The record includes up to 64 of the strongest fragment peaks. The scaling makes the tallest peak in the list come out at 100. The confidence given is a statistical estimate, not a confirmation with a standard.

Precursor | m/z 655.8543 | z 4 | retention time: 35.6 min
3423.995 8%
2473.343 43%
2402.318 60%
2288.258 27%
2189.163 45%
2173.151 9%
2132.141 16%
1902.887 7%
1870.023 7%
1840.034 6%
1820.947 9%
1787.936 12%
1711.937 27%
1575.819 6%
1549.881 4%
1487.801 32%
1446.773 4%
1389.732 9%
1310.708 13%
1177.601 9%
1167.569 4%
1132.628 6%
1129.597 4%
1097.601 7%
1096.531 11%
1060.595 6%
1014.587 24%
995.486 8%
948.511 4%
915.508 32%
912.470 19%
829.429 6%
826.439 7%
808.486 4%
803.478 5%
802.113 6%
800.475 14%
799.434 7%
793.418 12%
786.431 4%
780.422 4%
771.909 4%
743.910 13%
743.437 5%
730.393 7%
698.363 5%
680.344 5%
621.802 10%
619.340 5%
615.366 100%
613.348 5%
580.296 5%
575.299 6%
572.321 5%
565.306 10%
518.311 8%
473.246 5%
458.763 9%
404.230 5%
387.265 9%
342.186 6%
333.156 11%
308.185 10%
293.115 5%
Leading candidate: FANVGYEKPKPFIDVDGKPMIVR (99%)
Calculated mass: 2619.3883 Da
Share of listed intensity explained: 63%
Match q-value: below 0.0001
From protein: Nucleotidyl transferase (Fjoh_0347, A5FN42)
Species: Flavobacterium johnsoniae
Matched peaks: 293.115 internal YE; 308.185 y5++; 333.156 b3; 342.186 internal PMI; 387.265 y3; 518.311 y4; 565.306 y10++; 615.366 y5; 730.393 y19+++; 743.910 y13++; 799.434 y14-NH3++; 800.475 y7; 915.508 y8; 1014.587 y9; 1129.597 y10; 1389.732 y12; 1711.937 y15; 1820.947 b16; 1840.034 y16; 2132.141 y18; 2189.163 y19; 2288.258 y20; 2402.318 y21; 2473.343 y22

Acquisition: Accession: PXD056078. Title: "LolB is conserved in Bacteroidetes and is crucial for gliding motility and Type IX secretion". Derived from Flavobacterium johnsoniae. Protein cleavage by trypsin. The experiment used timsTOF Pro as its mass spectrometer.